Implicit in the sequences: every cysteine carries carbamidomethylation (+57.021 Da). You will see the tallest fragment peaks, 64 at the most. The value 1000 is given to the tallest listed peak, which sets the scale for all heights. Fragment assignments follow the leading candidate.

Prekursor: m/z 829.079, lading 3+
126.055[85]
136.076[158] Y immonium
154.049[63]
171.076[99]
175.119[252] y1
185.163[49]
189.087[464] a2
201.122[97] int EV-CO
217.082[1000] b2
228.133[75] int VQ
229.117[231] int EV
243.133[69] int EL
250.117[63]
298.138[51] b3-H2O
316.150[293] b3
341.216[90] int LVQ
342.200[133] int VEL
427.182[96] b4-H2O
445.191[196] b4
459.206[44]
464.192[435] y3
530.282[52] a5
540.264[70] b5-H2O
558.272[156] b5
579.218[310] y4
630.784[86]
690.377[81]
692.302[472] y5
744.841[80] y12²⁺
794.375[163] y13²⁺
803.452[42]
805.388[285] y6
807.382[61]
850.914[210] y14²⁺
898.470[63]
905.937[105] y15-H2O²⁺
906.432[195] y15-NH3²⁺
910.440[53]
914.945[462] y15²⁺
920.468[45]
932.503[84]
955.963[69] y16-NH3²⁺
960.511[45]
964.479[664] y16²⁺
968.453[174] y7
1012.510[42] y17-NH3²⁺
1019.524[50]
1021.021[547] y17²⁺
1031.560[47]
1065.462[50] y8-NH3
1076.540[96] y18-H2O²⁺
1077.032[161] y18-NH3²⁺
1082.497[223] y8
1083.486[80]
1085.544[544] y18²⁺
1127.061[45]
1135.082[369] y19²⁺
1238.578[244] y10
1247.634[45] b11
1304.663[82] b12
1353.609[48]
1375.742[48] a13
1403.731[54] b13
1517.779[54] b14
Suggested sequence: SEVELVQLVIDGVNYLIDCER, carrying a sodium ion in place of a proton (+21.982 Da) at an undetermined site (90%)
Protein: Creatine kinase U-type, mitochondrial (Ckmt1, P30275) | Measured neutral mass: 2484.215 Da

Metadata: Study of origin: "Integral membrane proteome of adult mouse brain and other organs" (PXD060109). Sample origin: Mus musculus. Sample conditions: genotype: wild type; material: forebrain; extract: integral membrane fraction (carbonate-extracted); time: adult. Proteins were subjected to digestion with trypsin.